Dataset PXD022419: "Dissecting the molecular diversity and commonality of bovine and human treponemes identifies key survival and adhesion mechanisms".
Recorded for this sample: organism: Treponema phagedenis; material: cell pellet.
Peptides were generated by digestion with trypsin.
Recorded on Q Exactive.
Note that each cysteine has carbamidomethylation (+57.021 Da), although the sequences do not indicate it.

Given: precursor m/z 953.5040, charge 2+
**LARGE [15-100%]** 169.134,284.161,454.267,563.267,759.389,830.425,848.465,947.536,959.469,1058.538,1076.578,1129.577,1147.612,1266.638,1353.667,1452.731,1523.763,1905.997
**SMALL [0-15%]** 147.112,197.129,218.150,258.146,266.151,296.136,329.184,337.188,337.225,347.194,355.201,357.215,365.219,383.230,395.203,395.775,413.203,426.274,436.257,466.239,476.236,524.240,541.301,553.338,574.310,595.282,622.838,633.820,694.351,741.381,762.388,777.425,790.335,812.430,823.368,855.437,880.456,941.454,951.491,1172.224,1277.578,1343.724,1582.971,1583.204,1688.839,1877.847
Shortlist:
1. PVSVAVSHAVEAPVSEEAK 0.99
Modifications: none
Theoretical neutral mass: 1904.9844 Da
Intensity explained: 92%
Bonds covered: 17 of 18
Protein match: Flagellar filament outer layer protein (flaA, A0A0B7GZY3)
Specificity: one end was not made by the enzyme
Order not fixed by the main ion series: P1-V2
Labelled peaks: prec = 1905.997, y7 = 759.389, b12 = 1147.612, y11 = 1129.577, y13 = 1353.667, y12 = 1266.638, y10 = 1058.538, b5 = 454.267, y8 = 830.425, y9 = 959.469, b11 = 1076.578, y15 = 1523.763, y14 = 1452.731, b9 = 848.465, y5 = 563.267, b3 = 284.161, b10 = 947.536, a2 = 169.134, b14 = 1343.724, y2 = 218.150, b3-18 = 266.151, b4-18 = 365.219, b5-18 = 436.257, b2 = 197.129, b8 = 777.425, b6 = 553.338, a5 = 426.274, b12^2 = 574.310, b4 = 383.230, y3 = 347.194, y3-18 = 329.184, int(AVSH) = 395.203, y15^2 = 762.388, int(SVA) = 258.146, b17 = 1688.839, y17^2 = 855.437, int(VSVA) = 357.215, y1 = 147.112, y7-18 = 741.381, y9-18 = 941.454, y4 = 476.236, b13^2 = 622.838, y12^2 = 633.820, int(APVS) = 355.201, int(PVSE) = 413.203, b18^2 = 880.456, int(SHA) = 296.136